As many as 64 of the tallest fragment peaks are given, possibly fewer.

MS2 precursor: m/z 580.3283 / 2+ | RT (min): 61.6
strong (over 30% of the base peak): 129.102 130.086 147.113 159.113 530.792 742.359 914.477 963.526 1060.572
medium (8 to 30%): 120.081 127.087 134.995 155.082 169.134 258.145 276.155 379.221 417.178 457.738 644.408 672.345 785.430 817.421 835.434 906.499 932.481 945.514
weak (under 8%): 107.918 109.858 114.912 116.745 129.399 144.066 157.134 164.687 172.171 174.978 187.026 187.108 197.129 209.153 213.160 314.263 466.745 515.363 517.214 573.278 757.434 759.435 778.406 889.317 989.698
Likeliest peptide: VPGFDRVLEK (prob. 99%)
Modifications: none; Calculated monoisotopic mass: 1158.6397 Da; Mass error: +2.0 ppm; Cleavages seen: 8 of 9; From protein: Acyl-coenzyme A thioesterase 13 (Acot13, Q9CQR4); Protein's organism: Mus musculus; Neutral mass: 1158.642 Da; Order taken from the database: V7-L8
Peaks accounted for: [(530.792, "y(9)²⁺"), (963.526, "y(8)"), (147.113, "y(1)"), (129.102, "y(1)-H2O"), (130.086, "y(1)-NH3"), (1060.572, "y(9)"), (169.134, "a(2)"), (120.081, "F immonium"), (155.082, "int. PG"), (258.145, "y(2)-H2O"), (417.178, "int. PGFD"), (644.408, "y(5)"), (906.499, "y(7)"), (276.155, "y(2)"), (672.345, "b(6)"), (945.514, "y(8)-H2O"), (127.087, "int. PG-CO"), (759.435, "y(6)"), (213.160, "int. VL"), (197.129, "b(2)"), (573.278, "int. PGFDR")]

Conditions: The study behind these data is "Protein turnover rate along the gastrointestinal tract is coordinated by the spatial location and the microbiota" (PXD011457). Species sampled: Mus musculus. Conditions of this sample: fraction: SAX fraction pH 11. Digestion enzyme: trypsin. The peptide ions were fragmented by HCD.